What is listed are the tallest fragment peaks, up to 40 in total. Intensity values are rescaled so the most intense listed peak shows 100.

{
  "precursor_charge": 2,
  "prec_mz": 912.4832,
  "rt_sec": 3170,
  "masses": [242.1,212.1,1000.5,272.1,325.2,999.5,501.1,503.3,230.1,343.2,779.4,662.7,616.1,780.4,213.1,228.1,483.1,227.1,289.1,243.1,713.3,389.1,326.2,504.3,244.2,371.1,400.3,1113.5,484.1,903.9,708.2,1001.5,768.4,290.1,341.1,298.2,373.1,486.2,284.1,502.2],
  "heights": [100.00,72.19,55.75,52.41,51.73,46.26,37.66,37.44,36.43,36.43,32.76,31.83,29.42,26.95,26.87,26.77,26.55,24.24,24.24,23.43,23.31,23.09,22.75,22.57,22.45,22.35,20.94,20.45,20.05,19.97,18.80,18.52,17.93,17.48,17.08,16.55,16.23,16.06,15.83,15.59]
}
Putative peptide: SALQTPNIGYYLNLEK
Chance of being right: 99%
Modified residues: none
Elemental formula: C83H130N20O26
Error: +2.9 ppm
Matched intensity: 35%
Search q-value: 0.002
From protein: Arabinose metabolism transcriptional repressor (araR, P96711)
Species: Bacillus subtilis
Observed mass: 1822.952 Da
Order not fixed by the main ion series: S1-L3, P6-I8, G9-Y10, L14-K16
Peak identities: 389.1: y3 +LEK, 503.3: y4 +N, 616.1: y5 +L, 779.4: y6 +Y, 999.5: y8 +GY, 662.7: y11^2+ +PNI, 713.3: y12^2+ +T, 272.1: b3 +SAL, 400.3: b4 +Q, 501.1: b5 +T, 371.1: y3-H2O, 486.2: y4-NH3, 483.1: b5-H2O, 502.2: b5 isotope

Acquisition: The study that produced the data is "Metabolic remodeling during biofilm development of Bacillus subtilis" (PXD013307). Taxon: Bacillus subtilis subsp. subtilis NCIB 3610 = ATCC 6051 = DSM 10. Sample conditions: strain: NCIB 3610; material: pellicle biofilm cells; time: 32 h. Digestion: trypsin. Fragmentation was done with HCD. The fragment scans are low resolution (about ±0.5 m/z).